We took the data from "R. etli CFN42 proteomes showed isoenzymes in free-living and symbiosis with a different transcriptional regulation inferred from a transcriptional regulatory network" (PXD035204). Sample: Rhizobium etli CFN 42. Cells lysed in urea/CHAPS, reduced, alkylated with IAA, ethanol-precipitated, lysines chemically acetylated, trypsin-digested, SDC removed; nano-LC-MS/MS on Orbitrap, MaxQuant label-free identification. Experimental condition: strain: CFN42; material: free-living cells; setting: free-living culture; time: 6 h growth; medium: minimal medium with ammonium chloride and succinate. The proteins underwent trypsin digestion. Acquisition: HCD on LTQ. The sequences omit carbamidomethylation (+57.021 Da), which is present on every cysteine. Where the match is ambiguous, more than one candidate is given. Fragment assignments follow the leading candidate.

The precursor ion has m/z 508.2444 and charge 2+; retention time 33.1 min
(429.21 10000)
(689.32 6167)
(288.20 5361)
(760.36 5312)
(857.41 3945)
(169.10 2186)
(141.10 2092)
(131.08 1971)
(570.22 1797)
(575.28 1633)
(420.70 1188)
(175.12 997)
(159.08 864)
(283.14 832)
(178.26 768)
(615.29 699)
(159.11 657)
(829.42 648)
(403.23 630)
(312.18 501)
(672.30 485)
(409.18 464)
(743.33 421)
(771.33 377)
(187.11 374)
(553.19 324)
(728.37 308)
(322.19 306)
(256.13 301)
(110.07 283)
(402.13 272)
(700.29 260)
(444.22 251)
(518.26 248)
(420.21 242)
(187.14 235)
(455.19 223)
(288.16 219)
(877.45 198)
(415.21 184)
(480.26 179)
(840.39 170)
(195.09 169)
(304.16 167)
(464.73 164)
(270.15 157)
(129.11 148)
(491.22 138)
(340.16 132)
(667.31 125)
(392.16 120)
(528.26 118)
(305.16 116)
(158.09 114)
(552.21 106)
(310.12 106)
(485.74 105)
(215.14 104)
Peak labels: 175.12 y1 +R | 288.20 y2 +L | 403.23 y3 +D | 518.26 y4 +D | 575.28 y5 +G | 689.32 y6 +N | 760.36 y7 +A | 857.41 y8 +P | 429.21 y8^2 | 464.73 y9^2 +A | 159.08 b2 +SA | 256.13 b3 +P | 158.09 y1-17 | 672.30 y6-17 | 743.33 y7-17 | 840.39 y8-17 | 420.21 y8-18^2 | 420.70 y8-17^2 | 131.08 a2 | 141.10 int(AP-28) | 169.10 int(AP) | 283.14 int(PAN) | 340.16 int(PANG) | 402.13 int(NGDD) | 455.19 int(PANGD) | 570.22 int(PANGDD)
Leading candidate: SAPANGDDLR (firm)
Modifications: none; Precursor error: +1.2 ppm; Explained intensity: 84%; Bonds covered: 9 of 9; Organism: Rhizobium etli; Order taken from the database: none